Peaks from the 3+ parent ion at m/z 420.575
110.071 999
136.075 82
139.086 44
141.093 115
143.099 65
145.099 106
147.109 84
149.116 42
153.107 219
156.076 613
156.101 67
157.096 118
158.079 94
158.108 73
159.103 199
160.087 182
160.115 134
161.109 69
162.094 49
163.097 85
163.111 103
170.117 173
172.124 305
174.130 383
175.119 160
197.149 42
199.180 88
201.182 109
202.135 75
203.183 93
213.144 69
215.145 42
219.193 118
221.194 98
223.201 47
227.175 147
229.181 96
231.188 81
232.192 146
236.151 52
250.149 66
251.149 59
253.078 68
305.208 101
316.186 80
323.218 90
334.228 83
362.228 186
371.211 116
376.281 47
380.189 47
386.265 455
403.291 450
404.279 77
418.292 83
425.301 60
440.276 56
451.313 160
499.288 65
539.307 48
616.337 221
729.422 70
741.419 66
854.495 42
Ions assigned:
156.076: y(1) +H
362.228: b(1) +[iTRAQ8plex]-G
499.288: b(2) +H
250.149: b(2)²⁺
741.419: b(4) +LE
371.211: b(4)²⁺
854.495: b(5) +I
251.149: y(2)-H2O
380.189: int(HLE)
110.071: imm H
305.208: whole tag
Shortlist:
- [iTRAQ8plex]-GHLEIHIH | 95%
Modifications: an iTRAQ 8-plex tag on the N-terminus; Molecular formula: C50[13C]7H90N17[15N]O14; Calculated monoisotopic mass: 1258.7089 Da; Explained intensity: 27%; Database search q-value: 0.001; Observed mass: 1258.703 Da; Residues the ladder does not order: L3-E4, H6-I7

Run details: Organism: Penaeus vannamei. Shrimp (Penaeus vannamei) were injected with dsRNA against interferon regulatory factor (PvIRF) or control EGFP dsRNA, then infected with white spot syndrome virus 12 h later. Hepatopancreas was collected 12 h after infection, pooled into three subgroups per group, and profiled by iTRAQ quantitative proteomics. Sample details: material: hepatopancreas; treatment: white spot syndrome virus infection; time: 12 h post infection. Protease for the digest: trypsin. What were the spectra measured on? Q Exactive HF.